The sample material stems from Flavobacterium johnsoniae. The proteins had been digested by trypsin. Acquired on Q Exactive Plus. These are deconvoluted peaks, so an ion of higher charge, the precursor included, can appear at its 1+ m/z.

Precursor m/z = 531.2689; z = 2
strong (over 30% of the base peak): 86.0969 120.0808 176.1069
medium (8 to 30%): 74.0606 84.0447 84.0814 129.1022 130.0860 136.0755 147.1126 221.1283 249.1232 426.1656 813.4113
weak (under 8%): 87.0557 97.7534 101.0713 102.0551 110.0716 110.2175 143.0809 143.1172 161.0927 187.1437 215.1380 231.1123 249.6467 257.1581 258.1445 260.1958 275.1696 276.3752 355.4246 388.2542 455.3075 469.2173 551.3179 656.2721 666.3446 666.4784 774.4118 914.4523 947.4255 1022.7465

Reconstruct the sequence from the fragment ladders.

For precursor m/z 531.2689 and charge 2+: neutral mass 1060.523 Da.

From the C-terminus, the y series, with water plus one proton (19.018) as its origin:
y1 147.1126: +128.0948 = K
y2 275.1696: +128.0570 = Q
y3 388.2542: +113.0846 = L/I
y4 551.3179: +163.0637 = Y
y5 666.3446: +115.0267 = D
y6 813.4113: +147.0667 = F
y7 914.4523: +101.0410 = T
Remainder from the last y ion to MH+: 147.08 = F

The peptide comes out as FTFDYLQK, calculated mass 1060.523 Da. The mass differences alone cannot distinguish L from I.

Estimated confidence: very high
Annotation:
- 74.0606: immonium T
- 84.0447: immonium Q-NH3
- 84.0814: immonium K-NH3
- 86.0969: immonium L/I
- 101.0713: immonium Q
- 120.0808: immonium F
- 129.1022: y1-H2O
- 130.0860: y1-NH3
- 136.0755: immonium Y
- 147.1126: y1
- 221.1283: a2
- 231.1123: b2-H2O
- 249.1232: b2
- 257.1581: y2-H2O
- 258.1445: y2-NH3
- 275.1696: y2
- 388.2542: y3
- 426.1656: int(FDY)
- 551.3179: y4
- 656.2721: b5-H2O
- 666.3446: y5
- 813.4113: y6
- 914.4523: y7